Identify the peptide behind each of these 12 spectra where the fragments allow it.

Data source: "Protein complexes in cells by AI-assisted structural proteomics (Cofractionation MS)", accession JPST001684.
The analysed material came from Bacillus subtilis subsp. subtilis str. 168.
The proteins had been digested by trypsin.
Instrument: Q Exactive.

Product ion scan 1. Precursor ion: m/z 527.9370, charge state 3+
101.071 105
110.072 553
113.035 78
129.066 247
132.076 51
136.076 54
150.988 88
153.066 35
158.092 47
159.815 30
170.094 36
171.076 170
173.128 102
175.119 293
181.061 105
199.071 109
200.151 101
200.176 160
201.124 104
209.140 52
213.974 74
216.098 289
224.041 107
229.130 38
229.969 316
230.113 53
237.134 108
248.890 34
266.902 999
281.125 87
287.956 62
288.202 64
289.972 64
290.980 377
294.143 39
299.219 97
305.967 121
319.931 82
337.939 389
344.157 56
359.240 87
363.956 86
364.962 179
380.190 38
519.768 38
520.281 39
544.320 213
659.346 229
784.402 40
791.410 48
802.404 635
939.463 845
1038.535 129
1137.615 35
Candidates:
1) TNQTVVHE(+14.02)DNAAIR (0.90)
Formula: C65H108N22O24
Explained intensity: 49%
Residues whose order the peaks leave open: T1-N2, T4-V5, N10-A11
Identified fragments:
| m/z | ion |
|---|---|
| 101.071 | immonium Q |
| 110.072 | immonium H |
| 158.092 | y1-NH3 |
| 173.128 | int. TV-CO |
| 175.119 | y1 |
| 199.071 | b2-NH3 |
| 201.124 | int. TV |
| 209.140 | int. VH-CO |
| 216.098 | b2 |
| 230.113 | int. QT |
| 237.134 | int. VH |
| 281.125 | int. HE(+14.02) |
| 288.202 | y2 |
| 344.157 | b3 |
| 359.240 | y3 |
| 380.190 | int. VHE(+14.02) |
| 519.768 | y9²⁺ |
| 544.320 | y5 |
| 659.346 | y6 |
| 802.404 | y7 |
| 939.463 | y8 |
| 1038.535 | y9 |

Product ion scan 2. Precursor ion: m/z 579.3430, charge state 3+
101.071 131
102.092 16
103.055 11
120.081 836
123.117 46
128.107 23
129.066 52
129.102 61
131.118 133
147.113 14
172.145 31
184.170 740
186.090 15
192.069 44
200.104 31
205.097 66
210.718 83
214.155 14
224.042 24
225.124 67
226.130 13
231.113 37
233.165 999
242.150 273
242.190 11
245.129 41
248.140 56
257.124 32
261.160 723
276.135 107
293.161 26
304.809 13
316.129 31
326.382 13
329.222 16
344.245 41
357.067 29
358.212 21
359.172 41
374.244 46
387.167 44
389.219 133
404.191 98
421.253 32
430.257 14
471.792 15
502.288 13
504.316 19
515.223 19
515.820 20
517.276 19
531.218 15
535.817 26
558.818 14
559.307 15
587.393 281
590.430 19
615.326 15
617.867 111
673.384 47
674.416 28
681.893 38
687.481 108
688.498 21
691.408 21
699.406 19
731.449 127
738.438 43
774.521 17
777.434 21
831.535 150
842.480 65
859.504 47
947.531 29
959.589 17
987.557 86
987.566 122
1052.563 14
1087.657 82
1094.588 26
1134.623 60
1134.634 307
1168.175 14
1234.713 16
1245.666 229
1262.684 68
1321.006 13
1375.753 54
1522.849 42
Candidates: no reliable match

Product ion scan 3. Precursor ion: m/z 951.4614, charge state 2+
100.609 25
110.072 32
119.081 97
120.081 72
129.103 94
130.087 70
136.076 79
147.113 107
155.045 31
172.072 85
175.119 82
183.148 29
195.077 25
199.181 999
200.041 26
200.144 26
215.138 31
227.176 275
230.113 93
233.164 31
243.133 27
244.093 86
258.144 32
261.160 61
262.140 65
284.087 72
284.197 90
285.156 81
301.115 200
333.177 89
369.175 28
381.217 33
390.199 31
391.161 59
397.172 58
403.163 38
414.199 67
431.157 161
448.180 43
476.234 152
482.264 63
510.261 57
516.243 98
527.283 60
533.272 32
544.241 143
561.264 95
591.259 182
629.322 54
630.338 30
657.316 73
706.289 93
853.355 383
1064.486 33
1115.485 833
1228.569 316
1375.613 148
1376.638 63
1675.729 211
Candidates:
1) IIGNEFIYVFDDE(+14.02)ADK (0.85)
Formula: C88H128N18O29
Explained intensity: 75%
Residues whose order the peaks leave open: N4-E5, Y8-V9
Identified fragments:
| m/z | ion |
|---|---|
| 120.081 | immonium F |
| 129.103 | y1-H2O |
| 130.087 | y1-NH3 |
| 136.076 | immonium Y |
| 147.113 | y1 |
| 172.072 | int. GN |
| 199.181 | a2 |
| 227.176 | b2 |
| 233.164 | int. FI-CO |
| 244.093 | int. NE |
| 261.160 | int. FI |
| 262.140 | y2 |
| 284.197 | b3 |
| 285.156 | int. IGN |
| 301.115 | int. GNE |
| 333.177 | y3 |
| 381.217 | b4-NH3 |
| 390.199 | int. EFI |
| 391.161 | int. NEF |
| 414.199 | int. IGNE |
| 448.180 | int. GNEF |
| 476.234 | y4 |
| 510.261 | b5-NH3 |
| 527.283 | b5 |
| 591.259 | y5 |
| 657.316 | b6-NH3 |
| 706.289 | y6 |
| 853.355 | y7 |
| 1115.485 | y9 |
| 1228.569 | y10 |
| 1675.729 | y14 |

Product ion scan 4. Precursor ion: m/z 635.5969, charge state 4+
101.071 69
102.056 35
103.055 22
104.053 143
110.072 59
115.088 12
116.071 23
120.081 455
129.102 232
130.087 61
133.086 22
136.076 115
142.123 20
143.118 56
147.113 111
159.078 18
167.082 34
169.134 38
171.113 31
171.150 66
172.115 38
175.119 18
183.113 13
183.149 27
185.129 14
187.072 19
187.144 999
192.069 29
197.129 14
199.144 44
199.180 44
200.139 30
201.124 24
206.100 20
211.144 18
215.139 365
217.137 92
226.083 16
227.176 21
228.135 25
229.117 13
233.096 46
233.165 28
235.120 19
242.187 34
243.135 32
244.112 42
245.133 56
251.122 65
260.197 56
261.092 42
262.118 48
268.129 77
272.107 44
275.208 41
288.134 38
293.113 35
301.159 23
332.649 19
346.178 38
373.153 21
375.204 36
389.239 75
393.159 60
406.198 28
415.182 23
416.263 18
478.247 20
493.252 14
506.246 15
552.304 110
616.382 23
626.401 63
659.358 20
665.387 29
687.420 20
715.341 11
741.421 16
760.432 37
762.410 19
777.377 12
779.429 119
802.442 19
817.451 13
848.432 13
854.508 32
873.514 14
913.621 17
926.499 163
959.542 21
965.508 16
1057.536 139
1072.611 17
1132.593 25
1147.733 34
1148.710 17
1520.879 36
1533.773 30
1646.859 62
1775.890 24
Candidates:
1) MLLGEDTFLPC[+71.0371]TPHGIVE[+14.0157]LLKK (0.35)
Identified fragments:
| m/z | ion |
|---|---|
| 102.056 | immonium E |
| 104.053 | immonium M |
| 110.072 | immonium H |
| 120.081 | immonium F |
| 129.102 | y1-H2O |
| 130.087 | y1-NH3 |
| 147.113 | y1 |
| 217.137 | a2 |
| 245.133 | b2 |
| 275.208 | y2 |
| 616.382 | y11-NH3²⁺ |
| 760.432 | y13²⁺ |
| 913.621 | y8 |
| 1147.733 | y10 |

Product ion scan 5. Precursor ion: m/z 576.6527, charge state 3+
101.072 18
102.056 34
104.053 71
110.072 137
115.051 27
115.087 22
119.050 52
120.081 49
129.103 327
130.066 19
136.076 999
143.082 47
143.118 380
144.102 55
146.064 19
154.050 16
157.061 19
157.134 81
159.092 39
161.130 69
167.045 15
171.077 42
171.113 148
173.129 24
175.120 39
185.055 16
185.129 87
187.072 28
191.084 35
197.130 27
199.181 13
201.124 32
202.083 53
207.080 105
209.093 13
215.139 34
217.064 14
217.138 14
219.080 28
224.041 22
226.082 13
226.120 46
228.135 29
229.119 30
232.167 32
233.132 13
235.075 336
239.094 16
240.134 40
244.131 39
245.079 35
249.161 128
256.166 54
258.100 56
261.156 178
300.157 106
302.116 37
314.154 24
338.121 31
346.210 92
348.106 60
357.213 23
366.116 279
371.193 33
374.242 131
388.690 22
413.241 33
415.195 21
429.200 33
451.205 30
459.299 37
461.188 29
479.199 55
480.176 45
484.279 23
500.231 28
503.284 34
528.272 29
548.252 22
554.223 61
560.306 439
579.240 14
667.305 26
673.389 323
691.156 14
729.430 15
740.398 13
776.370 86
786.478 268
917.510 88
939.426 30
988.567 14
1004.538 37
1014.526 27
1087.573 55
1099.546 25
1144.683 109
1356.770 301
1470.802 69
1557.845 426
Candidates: not identified

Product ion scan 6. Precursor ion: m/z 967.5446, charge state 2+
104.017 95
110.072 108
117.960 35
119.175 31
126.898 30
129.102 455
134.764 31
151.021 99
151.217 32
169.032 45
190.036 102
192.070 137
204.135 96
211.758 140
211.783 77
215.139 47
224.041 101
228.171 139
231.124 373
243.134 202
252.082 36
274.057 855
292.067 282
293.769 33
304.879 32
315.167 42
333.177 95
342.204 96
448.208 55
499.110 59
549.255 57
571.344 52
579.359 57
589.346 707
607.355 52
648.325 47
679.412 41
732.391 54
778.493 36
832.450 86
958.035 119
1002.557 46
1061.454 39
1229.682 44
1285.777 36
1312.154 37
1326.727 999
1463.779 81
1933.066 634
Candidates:
1) EIVKHPGAVAVLAVTDEGK selected as M+1 (0.99)
Formula: C86H145N23O27
Explained intensity: 52%
Residues whose order the peaks leave open: E1-I2, G7-A10, L12-A13, G18-K19
Identified fragments:
| m/z | ion |
|---|---|
| 110.072 | immonium H |
| 129.102 | y1-H2O |
| 204.135 | y2 |
| 215.139 | a2 |
| 228.171 | int. VK |
| 243.134 | b2 |
| 315.167 | y3-H2O |
| 333.177 | y3 |
| 342.204 | b3 |
| 448.208 | y4 |
| 549.255 | y5 |
| 579.359 | a5 |
| 589.346 | b5-H2O |
| 607.355 | b5 |
| 648.325 | y6 |
| 732.391 | y15²⁺ |
| 832.450 | y8 |
| 958.035 | p-H2O²⁺ |
| 1002.557 | b10 |
| 1229.682 | y13 |
| 1285.777 | b13 |
| 1326.727 | y14 |
| 1463.779 | y15 |

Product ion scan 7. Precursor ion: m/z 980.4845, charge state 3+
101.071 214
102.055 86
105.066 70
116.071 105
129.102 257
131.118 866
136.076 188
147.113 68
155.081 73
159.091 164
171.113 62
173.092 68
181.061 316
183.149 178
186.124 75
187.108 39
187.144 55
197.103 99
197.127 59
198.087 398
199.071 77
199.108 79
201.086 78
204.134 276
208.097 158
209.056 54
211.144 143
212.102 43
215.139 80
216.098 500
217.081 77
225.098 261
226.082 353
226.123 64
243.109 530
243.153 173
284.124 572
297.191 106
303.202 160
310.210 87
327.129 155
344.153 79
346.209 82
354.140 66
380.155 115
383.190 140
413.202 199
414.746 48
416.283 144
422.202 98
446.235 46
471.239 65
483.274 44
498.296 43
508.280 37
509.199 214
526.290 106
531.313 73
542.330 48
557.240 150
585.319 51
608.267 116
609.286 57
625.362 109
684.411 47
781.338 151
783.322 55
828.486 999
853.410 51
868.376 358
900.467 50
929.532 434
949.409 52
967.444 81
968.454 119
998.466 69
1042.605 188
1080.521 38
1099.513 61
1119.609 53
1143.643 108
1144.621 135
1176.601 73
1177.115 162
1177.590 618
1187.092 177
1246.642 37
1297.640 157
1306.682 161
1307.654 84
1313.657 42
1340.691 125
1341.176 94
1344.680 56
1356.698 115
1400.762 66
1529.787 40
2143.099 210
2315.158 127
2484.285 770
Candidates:
1) QNPGEVC[+71.0371]PAKWEEGGE[+14.0157]TLTPSLDLVGK (0.35)
Identified fragments:
| m/z | ion |
|---|---|
| 101.071 | a1 |
| 102.055 | immonium E |
| 129.102 | y1-H2O |
| 147.113 | y1 |
| 159.091 | immonium W |
| 186.124 | y2-H2O |
| 187.108 | y2-NH3 |
| 204.134 | y2 |
| 225.098 | b2-H2O |
| 226.082 | b2-NH3 |
| 243.109 | b2 |
| 284.124 | int. PGE |
| 297.191 | int. PAK |
| 303.202 | y3 |
| 380.155 | b4-NH3 |
| 383.190 | int. PGEV |
| 413.202 | int. PSLD |
| 414.746 | y8²⁺ |
| 416.283 | y4 |
| 471.239 | int. C[+71.0371]PAK |
| 483.274 | int. PAKW |
| 509.199 | b5-NH3 |
| 526.290 | int. PSLDL |
| 531.313 | y5 |
| 557.240 | int. PGEVC[+71.0371] |
| 608.267 | b6-NH3 |
| 781.338 | b7-H2O |
| 828.486 | y8 |
| 929.532 | y9 |
| 949.409 | b17²⁺ |
| 967.444 | b9 |
| 1042.605 | y10 |
| 1143.643 | y11 |
| 1400.762 | y14 |
| 1529.787 | y15 |
| 2315.158 | y21 |

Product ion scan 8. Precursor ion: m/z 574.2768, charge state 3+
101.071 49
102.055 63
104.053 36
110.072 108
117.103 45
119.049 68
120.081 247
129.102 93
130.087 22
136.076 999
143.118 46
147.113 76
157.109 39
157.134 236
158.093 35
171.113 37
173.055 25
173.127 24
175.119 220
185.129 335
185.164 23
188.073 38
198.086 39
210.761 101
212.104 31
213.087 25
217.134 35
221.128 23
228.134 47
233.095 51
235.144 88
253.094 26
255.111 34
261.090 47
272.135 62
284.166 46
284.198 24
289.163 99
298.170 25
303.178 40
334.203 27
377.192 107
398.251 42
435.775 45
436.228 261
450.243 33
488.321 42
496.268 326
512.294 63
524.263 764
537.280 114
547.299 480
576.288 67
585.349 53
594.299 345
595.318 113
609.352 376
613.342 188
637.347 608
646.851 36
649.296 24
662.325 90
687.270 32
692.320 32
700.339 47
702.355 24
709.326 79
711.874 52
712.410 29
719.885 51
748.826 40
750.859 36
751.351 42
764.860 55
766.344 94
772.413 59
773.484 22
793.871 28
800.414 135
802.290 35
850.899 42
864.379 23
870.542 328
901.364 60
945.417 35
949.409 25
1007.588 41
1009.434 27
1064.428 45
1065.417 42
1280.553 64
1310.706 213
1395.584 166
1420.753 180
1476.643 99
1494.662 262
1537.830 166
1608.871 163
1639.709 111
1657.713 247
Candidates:
1) M(+15.99)NQLRDNGIDPFGAR selected as M+1 (0.35)
2) M(+15.99)NQLRDN(+0.98)GIDPFGAR (0.10)
Deamidation and a 13C precursor both add about 1 Da.
Identified fragments under the best match:
| m/z | ion |
|---|---|
| 101.071 | immonium Q |
| 104.053 | immonium M |
| 120.081 | immonium F |
| 157.109 | y1-H2O |
| 158.093 | y1-NH3 |
| 175.119 | y1 |
| 198.086 | b2-CH4SO |
| 303.178 | y3 |
| 450.243 | y4 |
| 547.299 | y5 |
| 662.325 | y6 |
| 709.326 | b12²⁺ |
| 945.417 | b8 |

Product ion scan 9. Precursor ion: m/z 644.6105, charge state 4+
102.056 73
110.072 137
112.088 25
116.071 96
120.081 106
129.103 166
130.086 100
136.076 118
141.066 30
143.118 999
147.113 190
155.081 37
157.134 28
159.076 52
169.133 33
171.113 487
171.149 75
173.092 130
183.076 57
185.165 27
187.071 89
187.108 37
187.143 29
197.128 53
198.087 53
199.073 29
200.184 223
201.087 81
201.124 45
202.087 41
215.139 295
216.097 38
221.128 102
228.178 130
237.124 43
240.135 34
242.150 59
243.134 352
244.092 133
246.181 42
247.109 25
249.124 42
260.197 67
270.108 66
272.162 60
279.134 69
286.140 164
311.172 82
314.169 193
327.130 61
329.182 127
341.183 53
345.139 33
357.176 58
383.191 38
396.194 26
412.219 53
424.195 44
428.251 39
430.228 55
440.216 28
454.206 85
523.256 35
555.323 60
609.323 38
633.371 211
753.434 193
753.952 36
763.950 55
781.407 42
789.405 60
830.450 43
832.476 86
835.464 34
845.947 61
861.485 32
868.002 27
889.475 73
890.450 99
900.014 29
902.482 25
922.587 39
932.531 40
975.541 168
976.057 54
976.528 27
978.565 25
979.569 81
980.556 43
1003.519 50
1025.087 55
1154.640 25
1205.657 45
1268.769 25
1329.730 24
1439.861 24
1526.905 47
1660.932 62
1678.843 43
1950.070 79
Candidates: not identified

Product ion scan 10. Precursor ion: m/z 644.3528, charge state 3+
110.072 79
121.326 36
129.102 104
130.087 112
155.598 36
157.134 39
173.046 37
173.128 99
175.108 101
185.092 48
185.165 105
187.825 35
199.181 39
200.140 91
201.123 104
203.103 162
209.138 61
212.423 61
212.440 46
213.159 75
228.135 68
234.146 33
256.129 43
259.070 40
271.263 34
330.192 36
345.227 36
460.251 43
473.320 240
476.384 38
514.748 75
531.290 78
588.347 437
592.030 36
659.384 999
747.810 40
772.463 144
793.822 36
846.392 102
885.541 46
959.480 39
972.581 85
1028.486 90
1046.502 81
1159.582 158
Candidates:
1) TTAEKDEALSLIAN(+0.98)GLRK (0.90)
Formula: C82H143N23O30
Explained intensity: 75%
Residues whose order the peaks leave open: A3-A8, G15-K18
Identified fragments:
| m/z | ion |
|---|---|
| 129.102 | y1-H2O |
| 130.087 | y1-NH3 |
| 173.128 | int. LS-CO |
| 175.108 | a2 |
| 185.092 | b2-H2O |
| 200.140 | y3-NH3²⁺ |
| 201.123 | int. LS |
| 203.103 | b2 |
| 256.129 | b3-H2O |
| 330.192 | y6²⁺ |
| 473.320 | y4 |
| 514.748 | b10-H2O²⁺ |
| 588.347 | y5 |
| 659.384 | y6 |
| 772.463 | y7 |
| 846.392 | b8 |
| 885.541 | y8 |
| 959.480 | b9 |
| 972.581 | y9 |
| 1028.486 | b10-H2O |
| 1046.502 | b10 |
| 1159.582 | b11 |

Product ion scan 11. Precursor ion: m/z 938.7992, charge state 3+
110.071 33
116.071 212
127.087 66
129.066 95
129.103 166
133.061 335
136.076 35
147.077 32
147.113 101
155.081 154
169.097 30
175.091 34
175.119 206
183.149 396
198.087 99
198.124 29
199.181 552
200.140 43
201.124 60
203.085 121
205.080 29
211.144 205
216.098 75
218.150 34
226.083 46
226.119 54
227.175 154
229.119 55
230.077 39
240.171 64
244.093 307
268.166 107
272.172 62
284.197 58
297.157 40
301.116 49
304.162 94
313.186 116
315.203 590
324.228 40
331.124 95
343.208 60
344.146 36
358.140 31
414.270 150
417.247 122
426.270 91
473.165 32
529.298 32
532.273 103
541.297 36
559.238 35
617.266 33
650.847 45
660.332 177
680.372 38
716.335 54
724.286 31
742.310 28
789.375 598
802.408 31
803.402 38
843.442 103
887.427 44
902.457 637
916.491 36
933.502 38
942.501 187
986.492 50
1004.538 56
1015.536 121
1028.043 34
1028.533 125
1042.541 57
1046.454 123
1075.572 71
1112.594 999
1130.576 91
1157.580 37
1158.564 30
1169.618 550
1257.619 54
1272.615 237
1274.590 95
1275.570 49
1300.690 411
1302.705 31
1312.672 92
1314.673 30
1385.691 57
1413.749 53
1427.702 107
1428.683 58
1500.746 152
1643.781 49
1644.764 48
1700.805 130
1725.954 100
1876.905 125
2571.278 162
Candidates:
1) N(+0.98)QGGDSSIVDDPSKLPQAAYQIDVPAK (0.70)
2) NQ(+0.98)GGDSSIVDDPSKLPQAAYQIDVPAK (0.30)
The site of the modification is ambiguous.
Identified fragments under the best match:
| m/z | ion |
|---|---|
| 129.103 | y1-H2O |
| 136.076 | immonium Y |
| 147.113 | y1 |
| 200.140 | y2-H2O |
| 201.124 | y2-NH3 |
| 216.098 | a2 |
| 218.150 | y2 |
| 226.083 | b2-H2O |
| 230.077 | int. GGD |
| 244.093 | b2 |
| 268.166 | int. VPA |
| 297.157 | int. PQA |
| 301.116 | b3 |
| 313.186 | y6-NH3²⁺ |
| 315.203 | y3 |
| 358.140 | b4 |
| 414.270 | y4 |
| 426.270 | int. PSKL |
| 473.165 | b5 |
| 529.298 | y5 |
| 650.847 | y12²⁺ |
| 742.310 | b8-H2O |
| 916.491 | y8-NH3 |
| 933.502 | y8 |
| 1004.538 | y9 |
| 1028.043 | y19²⁺ |
| 1075.572 | y10 |
| 1300.690 | y12 |
| 1725.954 | y16 |
| 2571.278 | y25 |

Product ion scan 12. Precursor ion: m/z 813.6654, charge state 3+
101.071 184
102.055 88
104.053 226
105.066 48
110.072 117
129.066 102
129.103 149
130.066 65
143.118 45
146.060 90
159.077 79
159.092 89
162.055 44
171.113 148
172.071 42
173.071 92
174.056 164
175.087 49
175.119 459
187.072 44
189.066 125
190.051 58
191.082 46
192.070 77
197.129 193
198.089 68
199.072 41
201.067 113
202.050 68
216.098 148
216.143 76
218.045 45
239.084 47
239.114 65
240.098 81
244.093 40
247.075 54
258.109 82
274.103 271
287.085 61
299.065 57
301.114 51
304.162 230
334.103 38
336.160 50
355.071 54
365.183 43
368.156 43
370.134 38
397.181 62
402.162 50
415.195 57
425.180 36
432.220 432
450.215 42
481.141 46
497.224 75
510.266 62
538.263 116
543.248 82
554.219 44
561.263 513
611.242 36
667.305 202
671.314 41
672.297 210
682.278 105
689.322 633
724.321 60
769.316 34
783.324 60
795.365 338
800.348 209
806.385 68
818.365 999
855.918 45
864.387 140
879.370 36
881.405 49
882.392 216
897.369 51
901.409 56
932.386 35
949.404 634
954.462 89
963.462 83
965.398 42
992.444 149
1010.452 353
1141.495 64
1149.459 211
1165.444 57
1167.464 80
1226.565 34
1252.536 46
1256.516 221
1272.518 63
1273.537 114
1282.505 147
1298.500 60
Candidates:
1) IGETHEGASQM(+15.99)DW(+31.99)MEQEQER (0.85)
Formula: C97H147N29O41S2
Explained intensity: 68%
Residues whose order the peaks leave open: I1-G2, E3-H5
Identified fragments:
| m/z | ion |
|---|---|
| 101.071 | immonium Q |
| 102.055 | immonium E |
| 104.053 | immonium M |
| 110.072 | immonium H |
| 129.066 | int. GA |
| 143.118 | a2 |
| 159.077 | int. AS |
| 159.092 | immonium W |
| 171.113 | b2 |
| 175.119 | y1 |
| 187.072 | int. GE |
| 198.089 | int. SQ-H2O |
| 216.098 | int. SQ |
| 239.114 | int. TH |
| 240.098 | int. EQ-H2O |
| 258.109 | int. EQ |
| 304.162 | y2 |
| 334.103 | int. DW(+31.99) |
| 336.160 | y5-H2O²⁺ |
| 368.156 | int. ETH |
| 415.195 | y3-NH3 |
| 425.180 | int. GETH |
| 432.220 | y3 |
| 481.141 | int. M(+15.99)DW(+31.99) |
| 510.266 | a5 |
| 538.263 | b5 |
| 543.248 | y4-H2O |
| 561.263 | y4 |
| 667.305 | b6 |
| 671.314 | y5-H2O |
| 672.297 | y5-NH3 |
| 689.322 | y5 |
| 724.321 | b7 |
| 795.365 | b8 |
| 800.348 | y6-H2O |
| 818.365 | y6 |
| 864.387 | b9-H2O |
| 882.392 | b9 |
| 932.386 | y7-NH3 |
| 949.404 | y7 |
| 992.444 | b10-H2O |
| 1010.452 | b10 |
| 1149.459 | y8-H2O |
| 1167.464 | y8 |
| 1272.518 | b12 |
| 1282.505 | y9 |